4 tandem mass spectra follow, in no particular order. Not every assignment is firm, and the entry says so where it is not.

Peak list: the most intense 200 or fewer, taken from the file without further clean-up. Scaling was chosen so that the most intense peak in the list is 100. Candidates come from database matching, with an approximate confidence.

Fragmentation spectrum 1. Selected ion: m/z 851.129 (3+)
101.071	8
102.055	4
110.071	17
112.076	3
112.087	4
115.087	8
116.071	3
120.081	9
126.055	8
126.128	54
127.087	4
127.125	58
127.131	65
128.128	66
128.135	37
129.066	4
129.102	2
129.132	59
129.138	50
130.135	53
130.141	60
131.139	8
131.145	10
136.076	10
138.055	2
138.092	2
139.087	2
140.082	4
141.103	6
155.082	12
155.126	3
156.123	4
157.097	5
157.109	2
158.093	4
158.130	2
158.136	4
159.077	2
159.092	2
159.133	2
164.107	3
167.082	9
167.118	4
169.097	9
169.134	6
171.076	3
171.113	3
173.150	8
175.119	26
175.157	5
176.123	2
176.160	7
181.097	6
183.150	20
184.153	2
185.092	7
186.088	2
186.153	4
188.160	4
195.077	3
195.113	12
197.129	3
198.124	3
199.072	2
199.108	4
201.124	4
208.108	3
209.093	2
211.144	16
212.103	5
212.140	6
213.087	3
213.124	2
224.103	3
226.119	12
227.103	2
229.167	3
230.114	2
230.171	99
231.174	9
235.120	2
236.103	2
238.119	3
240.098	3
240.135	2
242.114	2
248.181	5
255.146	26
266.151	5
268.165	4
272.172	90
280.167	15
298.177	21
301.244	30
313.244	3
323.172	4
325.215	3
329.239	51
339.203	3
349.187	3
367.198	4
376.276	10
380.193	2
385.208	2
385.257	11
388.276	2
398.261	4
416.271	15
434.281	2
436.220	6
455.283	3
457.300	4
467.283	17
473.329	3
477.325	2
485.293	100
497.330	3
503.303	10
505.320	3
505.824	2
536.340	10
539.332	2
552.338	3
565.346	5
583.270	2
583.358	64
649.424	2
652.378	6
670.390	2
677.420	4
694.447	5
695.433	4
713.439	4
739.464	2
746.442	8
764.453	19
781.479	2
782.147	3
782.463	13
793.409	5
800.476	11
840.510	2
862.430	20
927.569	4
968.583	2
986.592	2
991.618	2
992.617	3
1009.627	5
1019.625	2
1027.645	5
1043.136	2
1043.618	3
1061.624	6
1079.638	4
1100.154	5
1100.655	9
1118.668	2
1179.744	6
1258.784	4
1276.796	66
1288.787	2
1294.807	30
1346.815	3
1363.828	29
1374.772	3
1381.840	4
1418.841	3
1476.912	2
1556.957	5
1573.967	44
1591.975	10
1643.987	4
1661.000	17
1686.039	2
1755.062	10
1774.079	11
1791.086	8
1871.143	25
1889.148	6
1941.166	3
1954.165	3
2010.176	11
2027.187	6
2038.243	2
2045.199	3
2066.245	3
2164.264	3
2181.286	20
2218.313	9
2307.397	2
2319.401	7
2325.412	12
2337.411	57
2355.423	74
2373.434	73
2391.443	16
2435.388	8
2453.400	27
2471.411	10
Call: [TMT6plex]-VSS[Phospho]PLSPLSPGIK[TMT6plex]S[Phospho]PTIPR - likely, 75% or [TMT6plex]-VSS[Phospho]PLSPLS[Phospho]PGIK[TMT6plex]SPTIPR - unlikely, 20%
Positional isomers that this scan does not fully resolve.
Fragment annotation (first sequence):
mz,ion
175.12,y1 +R
272.17,y2 +P
385.26,y3 +I
583.36,y5 +PT
1374.77,y10
329.24,b1 +[TMT6plex]-V
416.27,b2 +S
583.27,b3 +S[Phospho]
793.41,b5 +PL
157.11,y1-H2O
158.09,y1-NH3
255.15,y2-NH3
565.35,y5-H2O
652.38,y6-H3PO4
505.32,y7-H3PO4²⁺
1179.74,y9-H3PO4
1276.80,y10-H3PO4
1363.83,y11-H3PO4
1476.91,y12-H3PO4
1573.97,y13-H3PO4
1661.00,y14-H3PO4
1774.08,y15-H3PO4
1871.14,y16-H3PO4
398.26,b2-H2O
485.29,b3-H3PO4
695.43,b5-H3PO4
782.46,b6-H3PO4
862.43,b6-H2O
1079.64,b9-H3PO4
301.24,a1
388.28,a2
127.09,internal PG-CO
155.08,internal PG
157.10,internal SP-CO
167.08,internal SP-H2O
171.11,internal GI
181.10,internal PT-H2O
183.15,internal PL-CO
185.09,internal SP
199.11,internal PT
201.12,internal LS
211.14,internal PL
224.10,internal SPG-H2O
242.11,internal SPG
268.17,internal PGI
280.17,internal PLS-H2O
298.18,internal PLS
385.21,internal SPLS
112.09,immonium R-NH3
230.17,intact tag
126.13,reporter
127.13,reporter
127.13,reporter
128.13,reporter
128.14,reporter
129.13,reporter
129.14,reporter
130.14,reporter
130.14,reporter
131.14,reporter
131.15,reporter
176.12,y1+i
184.15,internal PL-CO+i
231.17,intact tag+i
505.82,y7-H3PO4²⁺+i

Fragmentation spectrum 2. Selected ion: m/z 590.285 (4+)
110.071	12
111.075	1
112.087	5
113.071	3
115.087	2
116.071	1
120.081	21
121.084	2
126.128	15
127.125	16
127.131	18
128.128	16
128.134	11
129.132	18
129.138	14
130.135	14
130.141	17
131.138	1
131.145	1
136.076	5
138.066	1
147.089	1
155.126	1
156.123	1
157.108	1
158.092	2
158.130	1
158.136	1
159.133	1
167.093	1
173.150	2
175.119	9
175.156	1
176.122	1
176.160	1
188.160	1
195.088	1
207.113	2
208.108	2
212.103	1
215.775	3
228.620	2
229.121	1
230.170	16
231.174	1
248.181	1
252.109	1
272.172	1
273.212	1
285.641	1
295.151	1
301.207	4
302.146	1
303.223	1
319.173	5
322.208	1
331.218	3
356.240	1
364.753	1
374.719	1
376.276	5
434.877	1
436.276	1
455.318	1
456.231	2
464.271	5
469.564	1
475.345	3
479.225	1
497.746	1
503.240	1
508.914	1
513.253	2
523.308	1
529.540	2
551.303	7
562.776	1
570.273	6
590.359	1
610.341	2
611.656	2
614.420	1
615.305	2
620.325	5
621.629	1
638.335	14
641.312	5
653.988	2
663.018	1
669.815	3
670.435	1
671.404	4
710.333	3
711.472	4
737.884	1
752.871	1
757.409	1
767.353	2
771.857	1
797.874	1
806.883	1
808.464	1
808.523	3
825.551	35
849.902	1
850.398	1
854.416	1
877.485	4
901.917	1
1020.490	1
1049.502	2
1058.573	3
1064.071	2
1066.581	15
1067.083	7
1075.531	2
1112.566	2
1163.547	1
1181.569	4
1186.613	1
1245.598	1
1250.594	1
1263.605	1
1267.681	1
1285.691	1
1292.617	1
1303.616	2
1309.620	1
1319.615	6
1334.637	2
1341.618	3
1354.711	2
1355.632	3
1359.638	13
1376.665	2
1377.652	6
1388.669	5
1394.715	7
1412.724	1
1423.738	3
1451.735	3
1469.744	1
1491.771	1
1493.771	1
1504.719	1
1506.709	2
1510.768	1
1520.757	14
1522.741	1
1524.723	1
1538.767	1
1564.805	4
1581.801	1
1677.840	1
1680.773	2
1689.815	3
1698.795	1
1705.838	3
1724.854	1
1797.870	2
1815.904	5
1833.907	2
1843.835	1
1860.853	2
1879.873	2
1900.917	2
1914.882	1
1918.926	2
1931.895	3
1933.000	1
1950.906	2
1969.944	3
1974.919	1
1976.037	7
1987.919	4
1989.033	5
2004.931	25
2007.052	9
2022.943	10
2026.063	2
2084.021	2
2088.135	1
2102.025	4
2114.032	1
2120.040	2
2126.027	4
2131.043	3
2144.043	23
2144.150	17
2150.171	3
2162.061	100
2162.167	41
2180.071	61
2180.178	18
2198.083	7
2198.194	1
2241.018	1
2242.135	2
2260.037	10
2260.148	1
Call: [TMT6plex]-TPSRHS[Phospho]C[Carbamidomethyl]SGSS[Phospho]PPRVK[TMT6plex] - unlikely, 25% or [TMT6plex]-TPSRHSC[Carbamidomethyl]S[Phospho]GSS[Phospho]PPRVK[TMT6plex] - unlikely, 25% or [TMT6plex]-TPSRHSC[Carbamidomethyl]SGS[Phospho]S[Phospho]PPRVK[TMT6plex] - unlikely, 25% or [TMT6plex]-TPSRHS[Phospho]C[Carbamidomethyl]SGS[Phospho]SPPRVK[TMT6plex] - unlikely, 5% or another sequence or form - unlikely, 20%
Positional isomers that this scan does not fully resolve.
Fragment annotation (first sequence):
mz,ion
376.28,y1 +K[TMT6plex]
475.35,y2 +V
364.75,y4²⁺ +PR
825.55,y5 +P
1843.84,y13
331.22,b1 +[TMT6plex]-T
671.40,b4 +PSR
808.46,b5 +H
614.42,y3-NH3
711.47,y4-NH3
356.24,y4-NH3²⁺
808.52,y5-NH3
1285.69,y10-H3PO4
877.49,b6-H3PO4
479.23,b6-H2O²⁺
562.78,b8-H3PO4²⁺
1181.57,b9-H3PO4
303.22,a1
110.07,immonium H
112.09,immonium R-NH3
230.17,intact tag
126.13,reporter
127.13,reporter
127.13,reporter
128.13,reporter
128.13,reporter
129.13,reporter
129.14,reporter
130.14,reporter
130.14,reporter
131.14,reporter
131.15,reporter
111.08,immonium H+i
231.17,intact tag+i

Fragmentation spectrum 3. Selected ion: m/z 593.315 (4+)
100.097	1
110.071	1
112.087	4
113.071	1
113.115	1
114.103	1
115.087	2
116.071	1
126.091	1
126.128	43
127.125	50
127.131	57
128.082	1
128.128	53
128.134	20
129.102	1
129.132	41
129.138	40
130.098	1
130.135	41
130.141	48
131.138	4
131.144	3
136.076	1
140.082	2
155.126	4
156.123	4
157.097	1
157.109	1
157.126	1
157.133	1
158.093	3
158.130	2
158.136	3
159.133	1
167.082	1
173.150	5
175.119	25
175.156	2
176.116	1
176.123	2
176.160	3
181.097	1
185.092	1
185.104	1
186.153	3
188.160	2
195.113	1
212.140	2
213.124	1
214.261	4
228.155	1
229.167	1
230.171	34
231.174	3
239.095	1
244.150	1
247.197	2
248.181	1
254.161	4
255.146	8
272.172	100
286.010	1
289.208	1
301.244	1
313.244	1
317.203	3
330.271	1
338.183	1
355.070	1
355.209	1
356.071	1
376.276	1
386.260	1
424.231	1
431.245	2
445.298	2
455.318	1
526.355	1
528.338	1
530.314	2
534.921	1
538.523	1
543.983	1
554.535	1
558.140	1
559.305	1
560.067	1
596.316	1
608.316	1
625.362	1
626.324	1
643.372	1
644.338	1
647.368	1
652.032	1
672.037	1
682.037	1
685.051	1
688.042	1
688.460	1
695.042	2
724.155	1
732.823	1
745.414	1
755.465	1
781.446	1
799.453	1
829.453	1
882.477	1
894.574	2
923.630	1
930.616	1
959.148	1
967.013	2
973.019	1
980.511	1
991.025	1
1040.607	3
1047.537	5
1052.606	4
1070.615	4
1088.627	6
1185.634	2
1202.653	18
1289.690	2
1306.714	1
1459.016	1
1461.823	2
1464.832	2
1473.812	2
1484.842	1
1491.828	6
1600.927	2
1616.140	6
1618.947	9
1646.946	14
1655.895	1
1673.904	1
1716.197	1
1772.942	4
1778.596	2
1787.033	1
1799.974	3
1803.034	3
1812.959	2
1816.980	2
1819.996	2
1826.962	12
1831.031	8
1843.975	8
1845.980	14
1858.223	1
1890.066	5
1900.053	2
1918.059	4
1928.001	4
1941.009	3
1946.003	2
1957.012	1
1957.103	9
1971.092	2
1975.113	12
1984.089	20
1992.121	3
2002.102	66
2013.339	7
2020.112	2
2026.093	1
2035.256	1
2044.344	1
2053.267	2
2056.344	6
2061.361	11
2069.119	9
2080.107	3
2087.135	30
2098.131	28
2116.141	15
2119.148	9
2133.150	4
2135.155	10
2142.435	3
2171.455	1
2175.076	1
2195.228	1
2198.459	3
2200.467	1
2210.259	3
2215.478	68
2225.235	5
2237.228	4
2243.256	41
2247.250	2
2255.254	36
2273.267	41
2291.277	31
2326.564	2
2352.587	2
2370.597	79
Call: [TMT6plex]-SNQNGK[TMT6plex]DSK[TMT6plex]PSST[Phospho]PR - likely, 70% or [TMT6plex]-SNQNGK[TMT6plex]DSK[TMT6plex]PSS[Phospho]TPR - unlikely, 15% or [TMT6plex]-SNQNGK[TMT6plex]DSK[TMT6plex]PS[Phospho]STPR - unlikely, 10%
Positional isomers that this scan does not fully resolve.
Fragment annotation (first sequence):
mz,ion
175.12,y1 +R
272.17,y2 +P
317.20,b1 +[TMT6plex]-S
431.25,b2 +N
559.31,b3 +Q
1202.65,b7
1289.69,b8 +S
1646.95,b9 +K[TMT6plex]
1831.03,b11 +PS
1918.06,b12 +S
157.11,y1-H2O
158.09,y1-NH3
254.16,y2-H2O
255.15,y2-NH3
355.21,y3-H3PO4
626.32,y6-H3PO4
1185.63,b7-NH3
1900.05,b12-H2O
289.21,a1
1618.95,a9
1803.03,a11
1890.07,a12
530.31,internal GK[TMT6plex]D
112.09,immonium R-NH3
230.17,intact tag
126.13,reporter
127.13,reporter
127.13,reporter
128.13,reporter
128.13,reporter
129.13,reporter
129.14,reporter
130.14,reporter
130.14,reporter
131.14,reporter
131.14,reporter
176.12,y1+i
231.17,intact tag+i

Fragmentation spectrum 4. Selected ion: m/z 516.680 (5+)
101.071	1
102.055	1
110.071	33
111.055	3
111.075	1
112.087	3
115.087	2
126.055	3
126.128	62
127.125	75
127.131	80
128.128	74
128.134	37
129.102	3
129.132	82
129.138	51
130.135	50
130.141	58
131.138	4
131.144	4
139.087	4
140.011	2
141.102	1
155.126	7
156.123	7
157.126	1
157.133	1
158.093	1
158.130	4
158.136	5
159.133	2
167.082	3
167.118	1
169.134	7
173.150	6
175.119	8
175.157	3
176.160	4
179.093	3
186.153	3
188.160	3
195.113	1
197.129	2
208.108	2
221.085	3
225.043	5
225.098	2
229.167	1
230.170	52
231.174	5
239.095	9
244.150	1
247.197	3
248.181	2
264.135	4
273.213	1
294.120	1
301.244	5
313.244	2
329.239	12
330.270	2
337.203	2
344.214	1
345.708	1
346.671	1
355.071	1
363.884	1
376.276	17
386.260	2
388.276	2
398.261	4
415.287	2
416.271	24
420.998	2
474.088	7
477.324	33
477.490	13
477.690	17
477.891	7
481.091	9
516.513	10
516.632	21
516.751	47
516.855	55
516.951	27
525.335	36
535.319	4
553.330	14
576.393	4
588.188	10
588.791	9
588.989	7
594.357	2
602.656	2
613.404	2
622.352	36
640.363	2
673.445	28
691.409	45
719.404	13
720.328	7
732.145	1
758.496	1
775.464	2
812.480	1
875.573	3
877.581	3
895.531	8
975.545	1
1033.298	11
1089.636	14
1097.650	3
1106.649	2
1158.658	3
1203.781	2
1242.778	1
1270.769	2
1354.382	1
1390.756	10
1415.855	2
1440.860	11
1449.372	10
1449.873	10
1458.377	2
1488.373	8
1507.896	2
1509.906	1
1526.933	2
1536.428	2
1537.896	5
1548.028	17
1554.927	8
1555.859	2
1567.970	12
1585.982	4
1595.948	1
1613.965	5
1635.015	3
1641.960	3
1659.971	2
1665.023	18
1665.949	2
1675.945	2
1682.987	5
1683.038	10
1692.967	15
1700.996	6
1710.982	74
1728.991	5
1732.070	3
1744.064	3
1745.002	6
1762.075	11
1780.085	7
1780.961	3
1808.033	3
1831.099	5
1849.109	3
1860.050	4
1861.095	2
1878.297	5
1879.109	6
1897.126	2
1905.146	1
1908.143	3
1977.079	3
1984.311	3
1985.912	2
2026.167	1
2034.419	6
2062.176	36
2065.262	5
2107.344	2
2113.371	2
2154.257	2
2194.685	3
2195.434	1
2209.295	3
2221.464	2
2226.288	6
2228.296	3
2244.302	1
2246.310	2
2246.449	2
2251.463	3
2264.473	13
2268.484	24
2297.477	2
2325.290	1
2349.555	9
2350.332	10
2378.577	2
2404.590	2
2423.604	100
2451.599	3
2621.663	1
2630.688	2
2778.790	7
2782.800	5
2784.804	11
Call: [TMT6plex]-VSHS[Phospho]PPPK[TMT6plex]QRSS[Phospho]PVTK[TMT6plex] - likely, 75% or [TMT6plex]-VSHS[Phospho]PPPK[TMT6plex]QRS[Phospho]SPVTK[TMT6plex] - unlikely, 20%
Positional isomers that this scan does not fully resolve.
Fragment annotation (first sequence):
mz,ion
376.28,y1 +K[TMT6plex]
477.32,y2 +T
576.39,y3 +V
673.45,y4 +P
1665.95,y10
1860.05,y12 +PP
329.24,b1 +[TMT6plex]-V
416.27,b2 +S
553.33,b3 +H
720.33,b4 +S[Phospho]
1567.97,y10-H3PO4
1665.02,y11-H3PO4
1745.00,y11-H2O
1762.08,y12-H3PO4
398.26,b2-H2O
535.32,b3-H2O
622.35,b4-H3PO4
719.40,b5-H3PO4
1270.77,b8-H3PO4
1554.93,b10-H3PO4
1641.96,b11-H3PO4
301.24,a1
388.28,a2
525.34,a3
101.07,immonium Q
110.07,immonium H
112.09,immonium R-NH3
230.17,intact tag
126.13,reporter
127.13,reporter
127.13,reporter
128.13,reporter
128.13,reporter
129.13,reporter
129.14,reporter
130.14,reporter
130.14,reporter
131.14,reporter
131.14,reporter
111.08,immonium H+i
231.17,intact tag+i

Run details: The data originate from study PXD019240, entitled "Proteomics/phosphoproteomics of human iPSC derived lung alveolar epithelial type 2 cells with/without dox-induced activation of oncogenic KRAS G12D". The sample originates from Homo sapiens. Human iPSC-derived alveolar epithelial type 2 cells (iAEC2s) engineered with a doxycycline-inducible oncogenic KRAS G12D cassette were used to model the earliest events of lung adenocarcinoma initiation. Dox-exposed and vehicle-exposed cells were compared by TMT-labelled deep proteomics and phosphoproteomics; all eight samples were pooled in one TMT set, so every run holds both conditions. Enzyme: trypsin. MS instrument: Q Exactive HF-X. Peaks come from MaxQuant's processed lists, in which most multiply charged fragments are given as 1+.